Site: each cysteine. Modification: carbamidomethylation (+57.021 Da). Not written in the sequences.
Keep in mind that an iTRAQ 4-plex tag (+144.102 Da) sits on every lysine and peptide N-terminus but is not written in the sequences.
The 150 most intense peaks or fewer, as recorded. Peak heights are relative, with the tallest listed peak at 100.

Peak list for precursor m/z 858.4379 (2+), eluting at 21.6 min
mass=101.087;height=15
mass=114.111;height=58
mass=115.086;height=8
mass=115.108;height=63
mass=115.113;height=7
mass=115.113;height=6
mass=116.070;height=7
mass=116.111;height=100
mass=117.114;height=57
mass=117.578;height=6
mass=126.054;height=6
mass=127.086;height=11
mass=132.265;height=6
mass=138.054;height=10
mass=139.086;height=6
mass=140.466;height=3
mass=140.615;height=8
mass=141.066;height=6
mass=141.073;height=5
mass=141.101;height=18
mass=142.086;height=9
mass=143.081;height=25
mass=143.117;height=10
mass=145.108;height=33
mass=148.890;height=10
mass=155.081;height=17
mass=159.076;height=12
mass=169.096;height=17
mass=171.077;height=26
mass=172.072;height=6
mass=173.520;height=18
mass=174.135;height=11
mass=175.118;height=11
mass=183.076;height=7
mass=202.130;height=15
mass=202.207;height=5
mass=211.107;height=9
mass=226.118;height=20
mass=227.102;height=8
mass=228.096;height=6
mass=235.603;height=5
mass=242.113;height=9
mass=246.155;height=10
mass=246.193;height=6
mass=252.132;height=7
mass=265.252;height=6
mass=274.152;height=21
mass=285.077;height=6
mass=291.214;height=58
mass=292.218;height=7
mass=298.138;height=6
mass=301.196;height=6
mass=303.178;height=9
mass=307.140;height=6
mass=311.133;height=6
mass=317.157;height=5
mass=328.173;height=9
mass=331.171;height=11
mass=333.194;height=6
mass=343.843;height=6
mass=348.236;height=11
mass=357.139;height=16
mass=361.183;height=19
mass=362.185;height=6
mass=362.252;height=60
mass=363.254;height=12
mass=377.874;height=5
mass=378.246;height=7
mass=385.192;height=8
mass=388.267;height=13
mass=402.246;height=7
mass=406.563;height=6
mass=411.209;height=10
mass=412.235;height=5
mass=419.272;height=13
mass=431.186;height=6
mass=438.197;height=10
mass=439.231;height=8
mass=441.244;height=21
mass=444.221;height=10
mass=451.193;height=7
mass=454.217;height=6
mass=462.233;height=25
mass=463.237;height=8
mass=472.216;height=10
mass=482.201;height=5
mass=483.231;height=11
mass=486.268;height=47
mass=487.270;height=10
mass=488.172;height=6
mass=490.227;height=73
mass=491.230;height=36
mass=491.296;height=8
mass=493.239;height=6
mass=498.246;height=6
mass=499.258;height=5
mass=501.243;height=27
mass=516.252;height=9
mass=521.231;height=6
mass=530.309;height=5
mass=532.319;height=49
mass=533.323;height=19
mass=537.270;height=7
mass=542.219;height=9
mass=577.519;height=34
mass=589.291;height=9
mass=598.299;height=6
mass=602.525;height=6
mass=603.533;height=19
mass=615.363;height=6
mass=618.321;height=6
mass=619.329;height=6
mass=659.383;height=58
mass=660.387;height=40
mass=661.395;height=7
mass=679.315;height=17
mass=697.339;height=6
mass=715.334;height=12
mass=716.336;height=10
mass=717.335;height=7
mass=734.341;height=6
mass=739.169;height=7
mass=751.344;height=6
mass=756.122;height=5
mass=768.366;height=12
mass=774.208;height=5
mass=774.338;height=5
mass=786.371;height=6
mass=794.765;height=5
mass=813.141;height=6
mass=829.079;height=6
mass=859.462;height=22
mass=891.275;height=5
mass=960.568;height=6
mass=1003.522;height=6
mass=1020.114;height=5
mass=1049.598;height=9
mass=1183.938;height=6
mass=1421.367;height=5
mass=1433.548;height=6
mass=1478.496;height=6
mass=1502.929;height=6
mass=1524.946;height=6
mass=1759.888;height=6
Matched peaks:
291.214: y1 +K
362.252: y2 +A
491.296: y3 +E
659.383: y5 +PA
274.152: b1 +E
361.183: b2 +S
490.227: b3 +E
715.334: b5 +PQ
786.371: b6 +A
472.216: b3-18
768.366: b6-18
246.155: a1
462.233: a3
298.138: internal AEP
439.231: internal PQAAA
145.108: cleaved tag
114.111: tag reporter
115.108: tag reporter
115.113: tag reporter
115.113: tag reporter
116.111: tag reporter
117.114: tag reporter
292.218: y1 iso1
362.185: b2 iso1
363.254: y2 iso1
463.237: a3 iso1
491.230: b3 iso1
660.387: y5 iso1
661.395: y5 iso2
716.336: b5 iso1
717.335: b5 iso2
Sequence: ESEPQAAAEPAEAK (firm, 99%)
PTMs: only the fixed ones | Chemical formula: C67[13C]6H118N18[15N]2O27 | Monoisotopic mass: 1714.8617 Da | Intensity explained: 43% | From protein: Brain acid soluble protein 1 (BASP1, P80723) | Precursor neutral mass: 1714.861 Da | Order taken from the database: P4-Q5, A7-E9, P10-A11

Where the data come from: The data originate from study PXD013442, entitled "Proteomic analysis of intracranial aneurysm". The sample derives from Homo sapiens. The study examines the proteomic basis of intracranial aneurysm formation, rupture and subsequent cerebral vasospasm. Pooled brain vessel tissue and serum from three patient subgroups with intracranial aneurysm and a control group without cerebrovascular disorder were compared by iTRAQ labelling, with each run holding all four groups. Experimental condition: material: brain vessel tissue; groups in itraq mix: control and three intracranial aneurysm subgroups (pooled). Digestion was done with trypsin. Instrument: LTQ Orbitrap; fragmentation: HCD.